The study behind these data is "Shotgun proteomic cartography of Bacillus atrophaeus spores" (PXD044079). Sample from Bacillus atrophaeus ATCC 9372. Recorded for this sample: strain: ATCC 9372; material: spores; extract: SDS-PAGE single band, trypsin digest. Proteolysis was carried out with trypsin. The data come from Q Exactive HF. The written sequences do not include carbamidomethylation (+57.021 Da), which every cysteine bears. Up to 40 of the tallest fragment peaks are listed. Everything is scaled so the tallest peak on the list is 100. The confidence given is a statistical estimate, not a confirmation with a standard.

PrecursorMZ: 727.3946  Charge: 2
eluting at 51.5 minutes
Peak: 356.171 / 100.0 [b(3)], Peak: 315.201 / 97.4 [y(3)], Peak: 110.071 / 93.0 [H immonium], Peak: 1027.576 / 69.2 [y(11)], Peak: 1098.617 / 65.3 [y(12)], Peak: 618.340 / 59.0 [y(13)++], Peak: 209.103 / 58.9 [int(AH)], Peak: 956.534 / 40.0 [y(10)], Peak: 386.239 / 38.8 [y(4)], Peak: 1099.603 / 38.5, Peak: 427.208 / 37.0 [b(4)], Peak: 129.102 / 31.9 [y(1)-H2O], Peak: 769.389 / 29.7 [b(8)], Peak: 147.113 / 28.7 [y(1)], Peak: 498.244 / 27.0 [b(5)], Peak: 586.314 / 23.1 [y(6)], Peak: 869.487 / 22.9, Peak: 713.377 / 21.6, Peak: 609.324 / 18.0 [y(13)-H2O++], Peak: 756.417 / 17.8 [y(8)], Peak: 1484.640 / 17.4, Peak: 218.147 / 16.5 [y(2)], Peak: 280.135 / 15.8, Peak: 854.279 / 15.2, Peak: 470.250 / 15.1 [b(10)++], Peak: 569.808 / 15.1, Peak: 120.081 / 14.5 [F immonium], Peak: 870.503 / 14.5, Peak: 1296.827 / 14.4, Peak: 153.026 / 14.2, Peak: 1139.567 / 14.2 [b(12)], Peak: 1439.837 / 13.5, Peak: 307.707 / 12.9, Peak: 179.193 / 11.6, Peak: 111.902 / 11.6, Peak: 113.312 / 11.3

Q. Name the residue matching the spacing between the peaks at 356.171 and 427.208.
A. The interval measures 71.037 and matches alanine (A), residue mass 71.037.

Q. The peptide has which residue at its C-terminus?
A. Lysine [K].

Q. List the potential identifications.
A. FAHAASLAVAEAPAK [0.99]

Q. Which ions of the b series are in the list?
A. b3, b4, b5, b8, b10 and b12.

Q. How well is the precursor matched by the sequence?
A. m/z (calc) = 727.3935; error = +1.5 ppm.

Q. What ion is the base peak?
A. The signal at m/z 356.171 is annotated b(3): the first 3 residues (FAH), charge 1+.

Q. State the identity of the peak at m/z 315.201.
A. m/z 315.201 = y(3); the last 3 residues (PAK), charge 1+.